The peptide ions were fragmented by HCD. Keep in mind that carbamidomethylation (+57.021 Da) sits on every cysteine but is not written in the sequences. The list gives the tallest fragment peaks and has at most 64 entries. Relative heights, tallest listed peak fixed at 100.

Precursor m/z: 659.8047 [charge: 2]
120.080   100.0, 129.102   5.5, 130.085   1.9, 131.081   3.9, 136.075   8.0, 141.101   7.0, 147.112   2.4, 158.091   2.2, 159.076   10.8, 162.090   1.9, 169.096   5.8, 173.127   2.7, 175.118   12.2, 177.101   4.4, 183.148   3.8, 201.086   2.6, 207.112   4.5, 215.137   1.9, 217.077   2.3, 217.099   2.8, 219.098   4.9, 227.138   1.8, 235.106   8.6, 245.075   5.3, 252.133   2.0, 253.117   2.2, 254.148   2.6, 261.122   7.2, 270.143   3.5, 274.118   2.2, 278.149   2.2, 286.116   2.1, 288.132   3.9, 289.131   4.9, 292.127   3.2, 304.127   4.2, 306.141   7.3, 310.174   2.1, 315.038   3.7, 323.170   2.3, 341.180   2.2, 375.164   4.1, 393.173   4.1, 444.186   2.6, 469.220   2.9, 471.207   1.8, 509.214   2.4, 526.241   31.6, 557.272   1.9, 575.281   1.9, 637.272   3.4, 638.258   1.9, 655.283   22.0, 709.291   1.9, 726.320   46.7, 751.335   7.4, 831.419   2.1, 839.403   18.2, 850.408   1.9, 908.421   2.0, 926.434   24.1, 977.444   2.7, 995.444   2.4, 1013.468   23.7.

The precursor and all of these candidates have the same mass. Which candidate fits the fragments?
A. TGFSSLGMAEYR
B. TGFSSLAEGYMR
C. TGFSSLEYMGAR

Answer B: TGFSSLAEGYMR.

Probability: 0.99
Matched peaks: 175.118 (y1), 469.220 (y3), 526.241 (y4), 655.283 (y5), 726.320 (y6), 839.403 (y7), 926.434 (y8), 159.076 (b2), 306.141 (b3), 393.173 (b4), 158.091 (y1-NH3), 289.131 (y2-NH3), 509.214 (y4-NH3), 637.272 (y5-H2O), 638.258 (y5-NH3), 709.291 (y6-NH3), 908.421 (y8-H2O), 288.132 (b3-H2O), 375.164 (b4-H2O), 575.281 (b6-H2O), 995.444 (b10-H2O), 131.081 (a2), 278.149 (a3), 201.086 (internal AE), 207.112 (internal FS-CO), 235.106 (internal FS), 274.118 (internal GFS-H2O), 292.127 (internal GFS), 120.080 (Imm-F), 136.075 (Imm-Y)